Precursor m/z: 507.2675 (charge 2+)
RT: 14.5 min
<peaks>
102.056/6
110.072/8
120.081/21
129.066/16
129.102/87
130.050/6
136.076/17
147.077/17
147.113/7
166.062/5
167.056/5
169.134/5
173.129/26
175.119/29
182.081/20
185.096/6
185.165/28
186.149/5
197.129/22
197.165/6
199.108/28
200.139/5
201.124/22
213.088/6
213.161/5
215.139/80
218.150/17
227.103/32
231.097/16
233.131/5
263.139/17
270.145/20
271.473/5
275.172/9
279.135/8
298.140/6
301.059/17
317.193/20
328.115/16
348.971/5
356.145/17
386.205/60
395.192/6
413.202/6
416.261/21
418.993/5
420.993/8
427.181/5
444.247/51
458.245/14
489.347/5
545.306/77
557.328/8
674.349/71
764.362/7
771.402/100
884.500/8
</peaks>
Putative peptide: EIPEEVAAR
How sure: confident, 98%
Mods: none
Calculated mass: 1012.5189 Da
Explained intensity: 47%
Stretches of unproven order: E1-I2
Fragment annotation: a1 = 102.056; y1 = 175.119; int. PE-CO = 199.108; a2 = 215.139; int. PE = 227.103; y3 = 317.193; int. PEE = 356.145; y7^2 = 386.205; y4 = 416.261; y5 = 545.306; y6 = 674.349; y7 = 771.402

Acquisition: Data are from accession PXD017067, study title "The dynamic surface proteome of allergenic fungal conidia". Digestion protease: trypsin. For these measurements the instrument was Q Exactive.